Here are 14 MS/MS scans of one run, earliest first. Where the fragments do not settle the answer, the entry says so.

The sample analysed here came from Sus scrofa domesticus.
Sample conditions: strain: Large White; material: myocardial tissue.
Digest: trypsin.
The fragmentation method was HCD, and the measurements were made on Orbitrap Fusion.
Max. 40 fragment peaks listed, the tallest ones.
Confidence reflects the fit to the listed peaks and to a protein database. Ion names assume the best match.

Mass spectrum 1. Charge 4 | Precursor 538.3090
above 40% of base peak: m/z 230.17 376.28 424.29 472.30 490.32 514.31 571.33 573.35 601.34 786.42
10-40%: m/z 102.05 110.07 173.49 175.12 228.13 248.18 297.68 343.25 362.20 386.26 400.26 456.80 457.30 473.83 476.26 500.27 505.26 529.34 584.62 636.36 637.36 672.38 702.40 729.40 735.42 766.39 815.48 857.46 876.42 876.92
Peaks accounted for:
  102.05 immonium E
  230.17 cleaved tag
  343.25 b1
  376.28 y1
  472.30 b2
  490.32 y2
  601.34 b3
  672.38 b4
  729.40 b5
  786.42 b6
Likeliest peptide: [TMT6plex]-LEEAGGVTSTQIELNK[TMT6plex] isolated at M+3
Chance of being right: 90%

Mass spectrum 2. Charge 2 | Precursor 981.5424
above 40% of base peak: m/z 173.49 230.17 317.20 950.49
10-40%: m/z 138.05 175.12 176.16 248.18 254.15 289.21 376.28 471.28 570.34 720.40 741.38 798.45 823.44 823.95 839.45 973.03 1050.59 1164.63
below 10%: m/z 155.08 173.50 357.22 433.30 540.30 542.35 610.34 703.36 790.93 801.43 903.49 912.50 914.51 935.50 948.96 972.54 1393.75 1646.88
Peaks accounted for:
  155.08 int(PG)
  175.12 y1
  230.17 cleaved tag
  254.15 int(PGV)
  289.21 a1
  317.20 b1
  471.28 b3
  542.35 a4
  570.34 b4
  610.34 y4
  741.38 y5
  798.45 b6
  823.44 y14^2+
  823.95 y14^2+ 13C
  912.50 b7
  972.54 parent-H2O^2+
  973.03 parent-NH3^2+
  1050.59 y8
  1164.63 y9
Likeliest peptide: [TMT6plex]-SPGVIDNPLVMH[Carbamidomethyl]QLR
Chance of being right: 70%
Runners-up: something else, probability 30%

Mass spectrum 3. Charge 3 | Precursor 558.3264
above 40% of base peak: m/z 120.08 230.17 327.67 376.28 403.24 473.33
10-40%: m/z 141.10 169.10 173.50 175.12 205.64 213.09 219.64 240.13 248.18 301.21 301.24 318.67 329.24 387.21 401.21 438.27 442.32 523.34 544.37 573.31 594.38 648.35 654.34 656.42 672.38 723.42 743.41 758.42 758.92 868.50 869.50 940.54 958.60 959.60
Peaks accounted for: no ion series assigned
Likeliest peptide: unknown

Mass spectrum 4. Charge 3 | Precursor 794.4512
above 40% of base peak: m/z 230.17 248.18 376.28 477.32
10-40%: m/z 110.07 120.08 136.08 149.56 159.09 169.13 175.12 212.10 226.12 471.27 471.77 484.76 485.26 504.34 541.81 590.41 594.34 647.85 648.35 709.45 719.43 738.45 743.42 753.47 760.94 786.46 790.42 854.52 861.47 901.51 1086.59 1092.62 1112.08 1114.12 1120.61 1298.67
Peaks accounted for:
  136.08 immonium Y
  230.17 cleaved tag
  376.28 y1
  477.32 y2
  590.41 y3
  594.34 b6
  753.47 y4
  854.52 y5
  1092.62 a11
  1120.61 b11
Likeliest peptide: RTPAPAPQTSLPNPVTYLTK[TMT6plex]
Chance of being right: 90%

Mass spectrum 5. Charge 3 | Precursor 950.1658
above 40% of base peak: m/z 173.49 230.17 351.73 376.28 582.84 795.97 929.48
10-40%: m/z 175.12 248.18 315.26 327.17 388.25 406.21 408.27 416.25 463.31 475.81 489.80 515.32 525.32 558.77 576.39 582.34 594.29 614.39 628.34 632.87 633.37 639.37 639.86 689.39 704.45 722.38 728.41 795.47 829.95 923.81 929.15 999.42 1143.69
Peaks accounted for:
  230.17 cleaved tag
  376.28 y1
  463.31 y2
  576.39 y3
  704.45 y4
  728.41 b5
  1143.69 y8
Likeliest peptide: [TMT6plex]-QAEGLSEDGAAM[Oxidation]AVEPTQIQLSK[TMT6plex] isolated at M+1
Chance of being right: 90%

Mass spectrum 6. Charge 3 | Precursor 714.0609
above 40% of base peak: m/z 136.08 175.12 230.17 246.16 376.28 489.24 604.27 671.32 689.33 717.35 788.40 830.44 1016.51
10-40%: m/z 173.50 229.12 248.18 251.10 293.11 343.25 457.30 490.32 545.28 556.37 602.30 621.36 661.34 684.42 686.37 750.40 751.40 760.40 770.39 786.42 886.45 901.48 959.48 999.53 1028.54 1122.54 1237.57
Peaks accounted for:
  175.12 y1
  230.17 cleaved tag
  343.25 b1
  457.30 b3
  556.37 b4
  684.42 b5
  686.37 y5
  886.45 y7
  901.48 b15-NH3^2+
  999.53 y8
Likeliest peptide: [TMT6plex]-IGGVQQDTILAEGLH[Carbamidomethyl]FR
Chance of being right: 70%
Runners-up: something else, probability 30%

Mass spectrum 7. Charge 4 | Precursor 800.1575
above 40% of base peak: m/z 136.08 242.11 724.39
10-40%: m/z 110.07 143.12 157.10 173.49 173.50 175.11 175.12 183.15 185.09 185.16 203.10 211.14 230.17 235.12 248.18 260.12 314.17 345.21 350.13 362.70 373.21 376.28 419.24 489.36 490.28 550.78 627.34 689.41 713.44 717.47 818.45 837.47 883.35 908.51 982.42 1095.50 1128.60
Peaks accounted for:
  136.08 immonium Y
  230.17 cleaved tag
  345.21 y4^2+
  376.28 y1
  419.24 int(VYR)
  689.41 y4
  724.39 b4
  818.45 y5
Likeliest peptide: [TMT6plex]-M[Oxidation]LSFQYPDVYRDETAAFVEAQNK[TMT6plex] isolated at M+1
Chance of being right: 60%
Runners-up: something else, probability 40%

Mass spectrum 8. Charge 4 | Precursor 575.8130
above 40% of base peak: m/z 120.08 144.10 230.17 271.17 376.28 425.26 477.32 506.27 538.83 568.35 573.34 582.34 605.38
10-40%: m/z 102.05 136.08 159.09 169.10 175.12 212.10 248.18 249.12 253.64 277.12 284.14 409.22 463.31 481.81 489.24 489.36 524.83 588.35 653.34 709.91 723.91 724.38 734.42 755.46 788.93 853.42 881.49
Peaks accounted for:
  102.05 immonium E
  120.08 immonium F
  136.08 immonium Y
  159.09 immonium W
  169.10 int(PA)
  175.12 y1
  230.17 cleaved tag
  253.64 y4^2+
  284.14 int(PW)
  409.22 y3
  425.26 b3^2+
  481.81 b4^2+
  489.24 y4-NH3
  506.27 y4
  538.83 b5^2+
  573.34 b6-H2O^2+
  582.34 b6^2+
  653.34 y5
  723.91 b8^2+
  724.38 y6
  853.42 y7
Likeliest peptide: [TMT6plex]-K[TMT6plex]FDLNSPWEAFPAYR isolated at M+1
Chance of being right: 99%

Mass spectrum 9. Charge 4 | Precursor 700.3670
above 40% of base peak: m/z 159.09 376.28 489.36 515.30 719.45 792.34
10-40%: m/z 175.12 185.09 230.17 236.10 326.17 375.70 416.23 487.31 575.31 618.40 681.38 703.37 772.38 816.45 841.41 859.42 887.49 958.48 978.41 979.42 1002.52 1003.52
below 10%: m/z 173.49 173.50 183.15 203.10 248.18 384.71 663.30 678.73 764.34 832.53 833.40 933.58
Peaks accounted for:
  185.09 int(SP)
  203.10 int(TT)
  230.17 cleaved tag
  326.17 int(EVP)
  376.28 y1
  416.23 b2
  487.31 a3
  489.36 y2
  515.30 b3
  618.40 y3
  719.45 y4
  772.38 b5
  832.53 y5
  841.41 b6-H2O
  859.42 b6
  933.58 y6
  958.48 b7
Likeliest peptide: [TMT6plex]-GEVPC[Carbamidomethyl]SVTTASPLDEATLTELK[TMT6plex] + a sodium ion in place of a proton (+21.982 Da) (site open)
Chance of being right: 90%

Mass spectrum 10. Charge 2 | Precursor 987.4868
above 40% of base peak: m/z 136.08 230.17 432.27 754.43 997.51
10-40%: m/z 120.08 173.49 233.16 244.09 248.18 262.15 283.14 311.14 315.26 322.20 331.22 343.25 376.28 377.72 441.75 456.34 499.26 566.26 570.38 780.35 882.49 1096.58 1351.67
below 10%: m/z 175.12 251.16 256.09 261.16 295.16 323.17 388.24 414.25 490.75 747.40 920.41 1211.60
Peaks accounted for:
  120.08 immonium F
  136.08 immonium Y
  230.17 cleaved tag
  233.16 int(FL-CO)
  244.09 int(QD)
  261.16 int(FL)
  283.14 int(YF-CO)
  295.16 y2
  311.14 int(YF)
  323.17 int(PPQ)
  331.22 b1
  414.25 b2-H2O
  432.27 b2
  566.26 int(PPQQD)
  754.43 b5
  882.49 b6
  997.51 b7
  1096.58 b8
  1211.60 b9
  1351.67 b11-H2O
Likeliest peptide: [TMT6plex]-TTPPQQDVDGTYFLY
Chance of being right: 99%

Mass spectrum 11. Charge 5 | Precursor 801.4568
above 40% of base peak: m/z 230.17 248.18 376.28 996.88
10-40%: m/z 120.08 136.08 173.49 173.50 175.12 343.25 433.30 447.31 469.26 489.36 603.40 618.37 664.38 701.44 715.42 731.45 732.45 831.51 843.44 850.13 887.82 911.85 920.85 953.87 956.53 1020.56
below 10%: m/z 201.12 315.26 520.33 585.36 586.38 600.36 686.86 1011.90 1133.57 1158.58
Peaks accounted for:
  230.17 cleaved tag
  376.28 y1
  586.38 y6-NH3^2+
  600.36 b4-H2O
  618.37 b4
  731.45 b5
  732.45 b5 13C
Likeliest peptide: [TMT6plex]-TLSSISTSTDAASVVHSTDLVVEAIVENLK[TMT6plex]VK[TMT6plex] isolated at M+2
Chance of being right: 55%
Runners-up: [TMT6plex]-TLSSISTSTDAASVVHSTDLVVEAIVEN[Deamidated]LK[TMT6plex]VK[TMT6plex] isolated at M+1, probability 5%; something else, probability 40%

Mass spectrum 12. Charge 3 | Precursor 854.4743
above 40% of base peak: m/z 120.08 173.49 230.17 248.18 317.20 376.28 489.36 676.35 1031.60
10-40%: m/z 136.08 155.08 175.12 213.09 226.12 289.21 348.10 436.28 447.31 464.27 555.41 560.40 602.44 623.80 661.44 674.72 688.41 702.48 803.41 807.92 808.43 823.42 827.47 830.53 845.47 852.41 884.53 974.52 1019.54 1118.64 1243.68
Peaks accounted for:
  230.17 cleaved tag
  376.28 y1
  623.80 b8^2+
  807.92 b12^2+
  808.43 b12^2+ 13C
Likeliest peptide: [TMT6plex]-MVQEREEDLLAAIAADLSK[TMT6plex] isolated at M+1
Chance of being right: 55%
Runners-up: something else, probability 45%

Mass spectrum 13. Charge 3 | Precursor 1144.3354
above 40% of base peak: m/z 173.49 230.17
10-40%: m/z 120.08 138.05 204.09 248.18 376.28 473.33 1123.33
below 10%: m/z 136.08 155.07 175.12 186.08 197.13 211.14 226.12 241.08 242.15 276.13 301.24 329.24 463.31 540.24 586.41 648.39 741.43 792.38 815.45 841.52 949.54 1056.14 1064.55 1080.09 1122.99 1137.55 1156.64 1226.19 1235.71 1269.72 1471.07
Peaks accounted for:
  120.08 immonium F
  230.17 cleaved tag
  301.24 a1
  329.24 b1
  376.28 y1
  473.33 y2
  586.41 y3
  815.45 b6
  1156.64 b9
  1269.72 b10
Likeliest peptide: [TMT6plex]-VAEGTQVLELPFK[TMT6plex]GDDITM[Oxidation]VLILPK[TMT6plex] isolated at M+1
Chance of being right: 85%
Runners-up: [TMT6plex]-VAEGTQVLELP[Oxidation]FK[TMT6plex]GDDITMVLILPK[TMT6plex] isolated at M+1, probability 5%

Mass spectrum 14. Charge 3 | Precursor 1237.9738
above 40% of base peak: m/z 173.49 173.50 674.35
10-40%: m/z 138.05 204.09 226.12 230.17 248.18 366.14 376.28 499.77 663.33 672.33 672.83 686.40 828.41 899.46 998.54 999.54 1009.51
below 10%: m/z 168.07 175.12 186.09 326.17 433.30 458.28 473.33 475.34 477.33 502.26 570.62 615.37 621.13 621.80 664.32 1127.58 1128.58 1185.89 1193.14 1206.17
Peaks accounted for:
  175.12 y1
  230.17 cleaved tag
  458.28 b2
  502.26 y4
  674.35 b4
  899.46 b6
  998.54 b7
  999.54 b7 13C
  1127.58 b8
  1128.58 b8 13C
Likeliest peptide: [TMT6plex]-EVTDPQVEDTLQALIPLGN[Deamidated]GSGMIQTSIAPTER isolated at M+1
Chance of being right: 30%
Runners-up: [TMT6plex]-EVTDPQVEDTLQALIPLGNGSGMIQTSIAPTER isolated at M+2, probability 25%; something else, probability 45%